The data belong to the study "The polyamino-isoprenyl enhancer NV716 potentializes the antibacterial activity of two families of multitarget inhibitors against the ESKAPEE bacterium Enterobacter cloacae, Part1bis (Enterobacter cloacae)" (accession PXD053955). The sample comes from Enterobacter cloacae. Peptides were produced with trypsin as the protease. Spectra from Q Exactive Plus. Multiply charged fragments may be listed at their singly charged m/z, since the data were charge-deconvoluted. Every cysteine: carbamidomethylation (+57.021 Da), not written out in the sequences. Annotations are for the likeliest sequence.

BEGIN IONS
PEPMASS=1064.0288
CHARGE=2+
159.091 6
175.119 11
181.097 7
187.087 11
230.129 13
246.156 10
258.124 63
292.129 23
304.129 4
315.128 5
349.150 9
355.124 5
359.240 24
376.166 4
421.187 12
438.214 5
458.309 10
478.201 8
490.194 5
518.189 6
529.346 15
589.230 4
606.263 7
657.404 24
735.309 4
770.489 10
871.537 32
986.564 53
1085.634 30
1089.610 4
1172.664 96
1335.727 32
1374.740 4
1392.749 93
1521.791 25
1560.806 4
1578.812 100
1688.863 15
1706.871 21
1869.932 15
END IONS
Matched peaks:
y1 175.119
y2 246.156
y3 359.240
y4 458.309
y5 529.346
y6 657.404
y7 770.489
y8 871.537
y9 986.564
y10 1085.634
y11 1172.664
y12 1335.727
y13 1392.749
y14 1521.791
y15 1578.812
y16 1706.871
y17 1869.932
b2 258.124
b3 421.187
b5 606.263
b6 735.309
y13-H2O 1374.740
y15-H2O 1560.806
y16-H2O 1688.863
a2 230.129
internal YQ 292.129
internal QGE 315.128
internal YQG 349.150
immonium W 159.091
First choice: AWYQGEGYSVDTIQAVLAR (confident)
Mods: none
Formula: C96H143N25O30
Error: -0.1 ppm
Order not fixed by the main ion series: A1-W2